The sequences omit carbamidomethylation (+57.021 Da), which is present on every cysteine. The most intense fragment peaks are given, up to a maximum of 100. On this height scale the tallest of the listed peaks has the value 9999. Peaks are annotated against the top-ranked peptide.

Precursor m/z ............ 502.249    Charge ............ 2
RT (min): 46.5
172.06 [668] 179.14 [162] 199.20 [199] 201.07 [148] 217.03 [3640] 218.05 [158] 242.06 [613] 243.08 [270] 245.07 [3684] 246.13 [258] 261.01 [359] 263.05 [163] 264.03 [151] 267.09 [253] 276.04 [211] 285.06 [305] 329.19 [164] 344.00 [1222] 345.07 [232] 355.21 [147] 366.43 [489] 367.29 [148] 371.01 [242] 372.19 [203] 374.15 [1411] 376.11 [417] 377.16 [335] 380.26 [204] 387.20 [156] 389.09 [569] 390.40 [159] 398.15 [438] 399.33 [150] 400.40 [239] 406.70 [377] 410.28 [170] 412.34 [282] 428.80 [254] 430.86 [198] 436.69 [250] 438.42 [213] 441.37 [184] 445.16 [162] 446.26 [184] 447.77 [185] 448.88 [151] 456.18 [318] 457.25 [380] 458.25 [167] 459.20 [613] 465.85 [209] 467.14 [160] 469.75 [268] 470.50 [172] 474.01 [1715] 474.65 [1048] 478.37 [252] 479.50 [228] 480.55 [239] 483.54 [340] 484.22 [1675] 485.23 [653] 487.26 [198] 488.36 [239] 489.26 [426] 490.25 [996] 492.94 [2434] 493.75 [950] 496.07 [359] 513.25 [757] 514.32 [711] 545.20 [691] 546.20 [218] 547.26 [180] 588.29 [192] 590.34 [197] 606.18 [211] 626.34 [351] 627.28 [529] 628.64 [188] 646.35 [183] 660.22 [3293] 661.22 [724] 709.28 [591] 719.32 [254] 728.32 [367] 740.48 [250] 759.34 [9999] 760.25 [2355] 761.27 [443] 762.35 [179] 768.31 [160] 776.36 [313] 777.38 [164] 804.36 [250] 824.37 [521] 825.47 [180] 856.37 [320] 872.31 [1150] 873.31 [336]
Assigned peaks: {"y2 +HE": 285.06, "y3 +L": 398.15, "y4 +F": 545.20, "y5 +D": 660.22, "y6 +V": 759.34, "y7 +L": 872.31, "b2 +ML": 245.07, "b3 +V": 344.00, "b4 +D": 459.20, "b5 +F": 606.18, "b6 +L": 719.32, "b7 +H": 856.37, "y2-H2O": 267.09, "a2": 217.03, "parent-H2O^2": 492.94, "y3+i": 399.33, "y4+i": 546.20, "y5+i": 661.22, "y6+i": 760.25, "y7+i": 873.31}
Peptide: MLVDFLHE, very strong
Formula: C46H70N10O13S; Calculated monoisotopic mass: 1002.4845 Da; Intensity explained: 53%; Backbone bonds with an ion: 7 of 7; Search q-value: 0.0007; Observed mass: 1002.483 Da

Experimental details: Conditions of this sample: run type: standard; material: synthetic tryptic peptide pool. Spectra were recorded on Orbitrap Fusion ETD using CID fragmentation. Low-resolution MS/MS; allow 0.5 m/z on fragment masses. The peptides are synthetic standards.